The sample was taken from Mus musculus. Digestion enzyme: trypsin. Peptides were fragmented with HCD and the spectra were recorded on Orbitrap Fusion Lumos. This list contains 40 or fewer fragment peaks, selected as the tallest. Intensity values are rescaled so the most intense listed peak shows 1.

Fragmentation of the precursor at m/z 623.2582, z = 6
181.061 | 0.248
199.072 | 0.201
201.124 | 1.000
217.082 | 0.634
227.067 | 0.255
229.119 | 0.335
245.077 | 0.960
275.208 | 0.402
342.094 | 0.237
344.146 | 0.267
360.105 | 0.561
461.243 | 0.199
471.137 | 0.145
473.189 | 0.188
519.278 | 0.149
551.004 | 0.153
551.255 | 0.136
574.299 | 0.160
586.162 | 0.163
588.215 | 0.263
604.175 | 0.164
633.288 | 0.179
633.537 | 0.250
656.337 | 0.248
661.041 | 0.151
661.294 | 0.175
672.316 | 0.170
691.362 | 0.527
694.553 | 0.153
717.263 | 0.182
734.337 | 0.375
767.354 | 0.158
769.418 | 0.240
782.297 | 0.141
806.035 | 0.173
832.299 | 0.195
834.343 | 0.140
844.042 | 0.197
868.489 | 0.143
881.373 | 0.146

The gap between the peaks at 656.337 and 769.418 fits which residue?
They sit 113.081 apart, and that matches leucine or isoleucine (L/I) (residue mass 113.084).

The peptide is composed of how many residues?
Its length is 32 residues.

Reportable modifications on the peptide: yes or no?
No, nothing to report.

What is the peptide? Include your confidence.
DLDEDEDEDEDDVGEHEDDHPGMEVVLHEDKK
How sure: 99%

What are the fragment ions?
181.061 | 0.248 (n/a)
199.072 | 0.201 (n/a)
201.124 | 1.000 (a2)
217.082 | 0.634 (internal DE-CO)
227.067 | 0.255 (internal DE-H2O)
229.119 | 0.335 (b2)
245.077 | 0.960 (internal DE)
275.208 | 0.402 (y2)
342.094 | 0.237 (internal DED-H2O)
344.146 | 0.267 (b3)
360.105 | 0.561 (internal DED)
461.243 | 0.199 (y12+++)
471.137 | 0.145 (n/a)
473.189 | 0.188 (b4)
519.278 | 0.149 (y4)
551.004 | 0.153 (n/a)
551.255 | 0.136 (n/a)
574.299 | 0.160 (n/a)
586.162 | 0.163 (n/a)
588.215 | 0.263 (b5)
604.175 | 0.164 (n/a)
633.288 | 0.179 (n/a)
633.537 | 0.250 (n/a)
656.337 | 0.248 (y5)
661.041 | 0.151 (n/a)
661.294 | 0.175 (n/a)
672.316 | 0.170 (y17+++)
691.362 | 0.527 (y12++)
694.553 | 0.153 (n/a)
717.263 | 0.182 (b6)
734.337 | 0.375 (y19+++)
767.354 | 0.158 (y20+++)
769.418 | 0.240 (y6)
782.297 | 0.141 (n/a)
806.035 | 0.173 (n/a)
832.299 | 0.195 (n/a)
834.343 | 0.140 (n/a)
844.042 | 0.197 (y22+++)
868.489 | 0.143 (y7)
881.373 | 0.146 (n/a)

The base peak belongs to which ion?
The peak at m/z 201.124 is a2: the first 2 residues (DL), charge 1+, minus CO.

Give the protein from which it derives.
116 kDa U5 small nuclear ribonucleoprotein component (Eftud2, O08810), residues 32 to 63.